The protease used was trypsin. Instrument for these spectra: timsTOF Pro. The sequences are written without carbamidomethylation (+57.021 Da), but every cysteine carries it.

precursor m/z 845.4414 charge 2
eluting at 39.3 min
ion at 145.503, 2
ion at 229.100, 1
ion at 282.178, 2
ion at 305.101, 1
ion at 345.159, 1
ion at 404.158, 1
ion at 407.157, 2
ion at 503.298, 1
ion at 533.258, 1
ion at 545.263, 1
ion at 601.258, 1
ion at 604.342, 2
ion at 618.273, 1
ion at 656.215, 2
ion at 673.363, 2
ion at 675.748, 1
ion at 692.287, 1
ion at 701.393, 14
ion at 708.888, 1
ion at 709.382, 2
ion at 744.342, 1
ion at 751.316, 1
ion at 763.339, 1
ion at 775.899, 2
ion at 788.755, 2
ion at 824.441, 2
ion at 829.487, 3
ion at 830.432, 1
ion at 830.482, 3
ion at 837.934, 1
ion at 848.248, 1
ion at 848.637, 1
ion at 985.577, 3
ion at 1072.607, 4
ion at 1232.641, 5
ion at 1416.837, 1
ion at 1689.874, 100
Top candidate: AAMAICSGVKPTLNTR [very strong, 99%]
Mods: only the fixed ones
Calculated monoisotopic mass: 1688.8702 Da
Intensity explained: 80%
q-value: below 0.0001
Protein match: Fibrinogen C-terminal domain-containing protein (A0A674DT99)
Neutral mass: 1688.868 Da
Order taken from the database: A1-M3, G8-V9, L13-R16
Assignments: p (1689.87); y6 (701.39); y11 (1232.64); y10 (1072.61); y7 (829.49); y9 (985.58); y5 (604.34); y12++ (673.36); y4 (503.30); b6 (618.27); b4 (345.16); y13++ (708.89); CSGV internal (404.16)